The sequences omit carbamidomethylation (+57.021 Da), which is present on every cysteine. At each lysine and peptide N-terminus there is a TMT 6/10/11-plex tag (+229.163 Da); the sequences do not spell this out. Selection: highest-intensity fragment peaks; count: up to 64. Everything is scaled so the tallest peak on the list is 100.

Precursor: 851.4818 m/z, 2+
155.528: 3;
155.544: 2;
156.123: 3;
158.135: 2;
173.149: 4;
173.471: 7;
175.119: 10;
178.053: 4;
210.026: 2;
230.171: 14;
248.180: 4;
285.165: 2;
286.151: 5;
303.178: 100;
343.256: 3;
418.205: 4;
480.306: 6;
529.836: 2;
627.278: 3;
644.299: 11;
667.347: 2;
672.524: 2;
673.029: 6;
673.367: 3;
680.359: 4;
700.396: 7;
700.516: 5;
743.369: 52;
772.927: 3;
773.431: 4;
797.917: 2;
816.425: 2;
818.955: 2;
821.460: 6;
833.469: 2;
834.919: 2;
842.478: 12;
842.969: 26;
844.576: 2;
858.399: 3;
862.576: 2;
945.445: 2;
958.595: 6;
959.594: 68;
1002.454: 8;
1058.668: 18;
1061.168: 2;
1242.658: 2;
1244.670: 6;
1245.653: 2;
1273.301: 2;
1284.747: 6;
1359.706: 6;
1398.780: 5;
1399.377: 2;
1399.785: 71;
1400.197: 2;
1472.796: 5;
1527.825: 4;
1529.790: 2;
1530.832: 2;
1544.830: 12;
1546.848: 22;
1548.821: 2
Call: LKGSDVPEDQR
P(correct): 99%
Error: +1.6 ppm
Intensity explained: 76%
Bonds covered: 8 of 10
Taxon: Chlamydomonas reinhardtii
Measured neutral mass: 1700.949 Da
Assigned peaks:
175.119  y1
230.171  whole tag
285.165  y2-H2O
286.151  y2-NH3
303.178  y2
343.256  b1
418.205  y3
480.306  b5 2+
529.836  b6 2+
627.278  y5-NH3
644.299  y5
672.524  a2
680.359  y10 2+
700.396  b9 2+
700.516  b2
743.369  y6
842.478  precursor-H2O 2+
842.969  precursor-NH3 2+
844.576  b4
858.399  y7
959.594  b5
1002.454  y9
1058.668  b6
1284.747  b8
1359.706  y10
1399.785  b9
1527.825  b10

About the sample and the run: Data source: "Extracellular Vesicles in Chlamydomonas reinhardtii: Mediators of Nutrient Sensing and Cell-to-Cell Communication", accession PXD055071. The analysed material came from Chlamydomonas reinhardtii. Sample conditions: material: extracellular vesicles from culture medium. Proteolysis: trypsin. Measured on Orbitrap Fusion (HCD).